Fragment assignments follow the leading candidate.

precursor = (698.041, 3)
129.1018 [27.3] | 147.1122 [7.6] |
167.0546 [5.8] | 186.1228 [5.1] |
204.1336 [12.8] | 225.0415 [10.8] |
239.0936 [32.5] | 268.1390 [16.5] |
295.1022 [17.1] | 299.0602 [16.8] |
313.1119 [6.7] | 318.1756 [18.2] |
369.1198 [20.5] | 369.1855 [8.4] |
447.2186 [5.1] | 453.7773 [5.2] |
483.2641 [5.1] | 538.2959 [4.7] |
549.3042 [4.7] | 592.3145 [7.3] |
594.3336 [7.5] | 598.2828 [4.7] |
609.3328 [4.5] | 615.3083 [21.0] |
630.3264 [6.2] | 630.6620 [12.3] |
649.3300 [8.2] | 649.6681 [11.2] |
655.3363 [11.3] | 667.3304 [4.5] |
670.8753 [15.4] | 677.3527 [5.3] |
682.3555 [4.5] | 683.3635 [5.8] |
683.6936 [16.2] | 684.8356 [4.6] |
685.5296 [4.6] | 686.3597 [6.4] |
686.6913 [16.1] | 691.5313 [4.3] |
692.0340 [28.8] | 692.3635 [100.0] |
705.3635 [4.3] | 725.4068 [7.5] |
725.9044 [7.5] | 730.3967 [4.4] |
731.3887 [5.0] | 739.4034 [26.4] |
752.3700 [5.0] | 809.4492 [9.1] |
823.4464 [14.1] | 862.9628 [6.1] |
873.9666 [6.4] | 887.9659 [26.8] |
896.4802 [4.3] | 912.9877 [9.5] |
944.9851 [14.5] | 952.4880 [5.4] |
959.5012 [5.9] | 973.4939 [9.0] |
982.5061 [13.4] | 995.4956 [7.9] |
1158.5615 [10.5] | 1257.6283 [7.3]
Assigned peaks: y1-H2O 129.1018; y1 147.1122; y2-H2O 186.1228; y2 204.1336; b2 268.1390; y3 318.1756; b3 369.1855; y4 447.2186; b9^2 549.3042; b5 594.3336; y6-NH3 598.2828; y6 615.3083; b11^2 670.8753; y12-NH3^2 684.8356; p-H2O^3 692.0340; p-NH3^3 692.3635; b12-H2O^2 730.3967; b12^2 739.4034; y7 752.3700; b14^2 823.4464; b15^2 887.9659; y16^2 912.9877; b16^2 944.9851; b17^2 973.4939; y9 995.4956; y10 1158.5615; y11 1257.6283
Assignment: [Gln->pyro-Glu]-QRTPKIQVYSRHPAENGK
Reliability: confident, 99%
Chemical formula: C91H146N30O27
Theoretical neutral mass: 2091.0974 Da
From protein: Beta-2-microglobulin (B2M, P61769)
Species: Homo sapiens
Precursor neutral mass: 2091.101 Da
Residues the ladder does not order: Q1-R2, P4-K5, I6-Q7, S10-R11, P13-A14

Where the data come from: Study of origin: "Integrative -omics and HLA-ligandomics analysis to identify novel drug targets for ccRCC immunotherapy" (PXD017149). Sample from Homo sapiens. Conditions of this sample: material: tumor tissue; clinical group: clear cell renal cell carcinoma; extract: HLA class II peptides (Tü39 and L243 immunoprecipitation). Which protease was used? None; the peptides were measured undigested. Fragmentation by HCD; spectra measured on LTQ Orbitrap.